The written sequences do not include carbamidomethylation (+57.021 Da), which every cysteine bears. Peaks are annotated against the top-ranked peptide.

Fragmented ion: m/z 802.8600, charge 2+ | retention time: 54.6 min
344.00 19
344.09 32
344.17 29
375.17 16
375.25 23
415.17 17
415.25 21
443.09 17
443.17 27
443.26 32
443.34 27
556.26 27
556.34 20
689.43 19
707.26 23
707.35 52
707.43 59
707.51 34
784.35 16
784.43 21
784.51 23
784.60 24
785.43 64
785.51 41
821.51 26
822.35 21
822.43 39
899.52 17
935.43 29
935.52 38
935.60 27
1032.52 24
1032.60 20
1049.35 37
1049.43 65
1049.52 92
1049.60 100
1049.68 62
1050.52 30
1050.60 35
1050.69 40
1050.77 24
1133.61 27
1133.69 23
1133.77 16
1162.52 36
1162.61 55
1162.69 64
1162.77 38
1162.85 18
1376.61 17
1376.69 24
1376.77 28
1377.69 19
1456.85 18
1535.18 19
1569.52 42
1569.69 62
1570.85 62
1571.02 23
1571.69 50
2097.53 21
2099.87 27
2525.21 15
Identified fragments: [(375.25, "y3"), (707.43, "y6"), (821.51, "y7"), (935.52, "y8"), (1049.60, "y9"), (1162.69, "y10"), (1376.77, "y12"), (344.09, "b3"), (443.26, "b4"), (556.26, "b5"), (784.60, "b7"), (1032.52, "y9-NH3"), (415.25, "a4"), (1377.69, "y12 iso1")]
Candidate peptides: {"PMDVINNNGCDSLR": "90%"}
Chemical formula: C63H105N21O24S2 | Precursor error: -1.8 ppm | Matched intensity: 24% | Bonds covered: 8 of 13 | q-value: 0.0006 | From protein: Valine--tRNA ligase (valS, Q6MTU2) | Protein positions: 534-547

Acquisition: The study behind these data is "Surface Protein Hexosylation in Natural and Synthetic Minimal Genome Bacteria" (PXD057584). Organisms in this study: Mycoplasmoides genitalium G37 and Mycoplasma mycoides subsp. capri str. GM12. The sample: strain: JCVI-Syn3A; material: membrane-enriched cell fraction; genotype: synthetic minimal genome; medium: SP4 medium with 3 mg/mL maltose; time: stationary phase; extract: trypsin/Lys-C digest, C18 cleanup. Digestion was done with trypsin. Spectra were acquired on LTQ Orbitrap Velos Pro. Fragment m/z values are accurate only to about 0.5.